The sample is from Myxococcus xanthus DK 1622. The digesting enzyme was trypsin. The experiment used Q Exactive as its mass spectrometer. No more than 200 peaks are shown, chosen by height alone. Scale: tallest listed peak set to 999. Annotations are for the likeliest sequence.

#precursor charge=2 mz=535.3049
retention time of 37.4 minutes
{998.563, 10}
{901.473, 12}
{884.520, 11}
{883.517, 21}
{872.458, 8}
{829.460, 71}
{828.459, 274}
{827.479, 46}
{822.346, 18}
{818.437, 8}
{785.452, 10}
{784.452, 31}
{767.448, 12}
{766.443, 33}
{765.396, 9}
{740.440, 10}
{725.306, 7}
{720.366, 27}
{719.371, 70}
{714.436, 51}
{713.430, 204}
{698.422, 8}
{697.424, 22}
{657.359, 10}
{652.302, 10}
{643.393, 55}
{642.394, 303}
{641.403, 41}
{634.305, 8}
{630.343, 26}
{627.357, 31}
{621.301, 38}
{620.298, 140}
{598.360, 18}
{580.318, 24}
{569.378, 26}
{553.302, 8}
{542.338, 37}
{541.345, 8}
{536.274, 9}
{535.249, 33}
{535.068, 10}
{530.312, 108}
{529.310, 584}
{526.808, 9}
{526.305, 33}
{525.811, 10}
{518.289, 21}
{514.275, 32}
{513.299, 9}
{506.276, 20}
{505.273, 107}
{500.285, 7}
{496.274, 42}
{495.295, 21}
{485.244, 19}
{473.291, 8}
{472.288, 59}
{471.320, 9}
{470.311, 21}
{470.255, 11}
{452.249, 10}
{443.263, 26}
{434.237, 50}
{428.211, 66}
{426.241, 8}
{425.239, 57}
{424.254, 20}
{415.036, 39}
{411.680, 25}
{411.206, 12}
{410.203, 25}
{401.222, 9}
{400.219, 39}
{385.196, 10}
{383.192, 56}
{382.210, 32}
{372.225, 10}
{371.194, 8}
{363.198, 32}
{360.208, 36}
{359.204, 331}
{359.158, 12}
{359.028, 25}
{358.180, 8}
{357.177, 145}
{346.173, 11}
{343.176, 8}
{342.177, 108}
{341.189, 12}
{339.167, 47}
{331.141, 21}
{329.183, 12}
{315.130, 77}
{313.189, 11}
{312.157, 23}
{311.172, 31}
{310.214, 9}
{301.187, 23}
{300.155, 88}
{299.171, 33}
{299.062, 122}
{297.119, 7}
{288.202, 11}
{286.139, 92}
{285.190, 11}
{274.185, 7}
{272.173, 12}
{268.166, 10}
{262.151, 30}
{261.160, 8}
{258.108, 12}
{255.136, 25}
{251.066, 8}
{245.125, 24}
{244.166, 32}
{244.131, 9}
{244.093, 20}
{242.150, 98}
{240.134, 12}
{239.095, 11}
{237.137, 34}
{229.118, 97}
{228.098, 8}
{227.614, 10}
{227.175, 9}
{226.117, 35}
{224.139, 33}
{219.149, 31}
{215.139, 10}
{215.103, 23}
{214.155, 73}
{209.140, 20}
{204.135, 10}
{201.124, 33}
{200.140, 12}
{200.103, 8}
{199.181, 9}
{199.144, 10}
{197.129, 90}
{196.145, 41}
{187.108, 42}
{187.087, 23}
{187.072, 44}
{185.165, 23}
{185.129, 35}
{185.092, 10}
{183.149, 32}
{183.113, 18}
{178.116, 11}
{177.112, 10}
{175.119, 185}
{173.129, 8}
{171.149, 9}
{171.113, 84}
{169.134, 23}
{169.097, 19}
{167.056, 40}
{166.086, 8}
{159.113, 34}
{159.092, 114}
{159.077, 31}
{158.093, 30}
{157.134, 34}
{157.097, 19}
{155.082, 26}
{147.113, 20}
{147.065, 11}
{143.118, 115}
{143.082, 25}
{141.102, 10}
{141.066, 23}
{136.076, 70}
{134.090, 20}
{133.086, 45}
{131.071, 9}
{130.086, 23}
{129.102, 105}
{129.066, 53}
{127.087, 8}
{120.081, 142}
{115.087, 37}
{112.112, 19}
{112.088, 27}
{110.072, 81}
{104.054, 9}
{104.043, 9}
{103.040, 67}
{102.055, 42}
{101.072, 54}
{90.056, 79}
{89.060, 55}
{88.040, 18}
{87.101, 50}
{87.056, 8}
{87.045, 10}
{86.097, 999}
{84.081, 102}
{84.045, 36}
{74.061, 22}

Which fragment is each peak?
| m/z | ion |
|---|---|
| 86.097 | imm(L/I) |
| 87.101 | imm(L/I) isotope |
| 88.040 | imm(D) |
| 101.072 | a2+ |
| 112.088 | imm(R-NH3) |
| 129.066 | b2+ |
| 143.118 | internal GL-CO |
| 157.097 | internal PS-CO |
| 157.134 | internal AL-CO |
| 158.093 | y1-NH3+ |
| 159.077 | internal DA-CO |
| 171.113 | internal GL |
| 175.119 | y1+ |
| 185.092 | internal PS |
| 185.129 | internal AL |
| 187.072 | internal DA |
| 201.124 | internal LD-CO |
| 214.155 | a3+ |
| 224.139 | b3-H2O+ |
| 229.118 | internal LD |
| 242.150 | b3+ |
| 245.125 | y2-NH3+ |
| 262.151 | y2+ |
| 268.166 | internal GIP |
| 286.139 | internal GLD |
| 300.155 | internal LDA |
| 313.189 | y6-NH3++ |
| 329.183 | a4+ |
| 339.167 | b4-H2O+ |
| 342.177 | y3-NH3+ |
| 357.177 | b4+ |
| 358.180 | b4+ isotope |
| 359.204 | y3+ |
| 360.208 | y3+ isotope |
| 400.219 | a5+ |
| 401.222 | a5+ isotope |
| 410.203 | b5-H2O+ |
| 411.206 | b5-H2O+ isotope |
| 428.211 | b5+ |
| 472.288 | y4+ |
| 473.291 | y4+ isotope |
| 529.310 | y5+ |
| 530.312 | y5+ isotope |
| 642.394 | y6+ |
| 643.393 | y6+ isotope |
| 713.430 | y7+ |
| 714.436 | y7+ isotope |
| 828.459 | y8+ |
| 829.460 | y8+ isotope |
| 998.563 | y10+ |

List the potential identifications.
AGLDALGIPSR
Match probability: 0.99
Alternatives: nothing close

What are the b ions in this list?
b2, b3, b4 and b5.

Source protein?
Lipoprotein (MXAN_1162, Q1DD51), residues 955 to 965.

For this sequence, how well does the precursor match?
Calculated m/z: 535.3037; error: +2.3 ppm.